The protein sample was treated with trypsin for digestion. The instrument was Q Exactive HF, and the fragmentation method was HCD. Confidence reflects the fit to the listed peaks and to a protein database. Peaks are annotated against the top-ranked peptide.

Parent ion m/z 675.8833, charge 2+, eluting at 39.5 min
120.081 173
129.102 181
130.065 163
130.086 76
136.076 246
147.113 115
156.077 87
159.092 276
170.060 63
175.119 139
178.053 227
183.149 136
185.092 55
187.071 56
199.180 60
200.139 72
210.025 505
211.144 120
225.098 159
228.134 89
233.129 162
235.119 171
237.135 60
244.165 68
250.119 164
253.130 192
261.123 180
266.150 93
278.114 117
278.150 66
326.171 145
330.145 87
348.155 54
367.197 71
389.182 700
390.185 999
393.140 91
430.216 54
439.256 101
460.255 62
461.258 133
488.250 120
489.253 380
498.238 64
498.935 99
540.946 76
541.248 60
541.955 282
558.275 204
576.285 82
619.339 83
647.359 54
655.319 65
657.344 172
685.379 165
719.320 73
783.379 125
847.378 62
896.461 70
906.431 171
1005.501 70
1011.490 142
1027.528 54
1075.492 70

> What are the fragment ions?
156.077: y1 +H
253.130: y2 +P
390.185: y3 +H
489.253: y4 +V
685.379: y6 +PV
1027.528: y9 +DIN
619.339: y11^2+ +PL
211.144: b2 +LP
439.256: b4 +LD
235.119: y2-H2O
183.149: a2
326.171: int(PLD)

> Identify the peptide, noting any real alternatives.
- LPLDINPVVHPH (prob. 99%)

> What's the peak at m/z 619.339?
m/z 619.339 is assigned as y11^2+, that is, the last 11 residues (PLDINPVVHPH), charge 2+.

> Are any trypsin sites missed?
There are none.

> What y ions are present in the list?
y1, y2, y3, y4, y6, y9 and y11.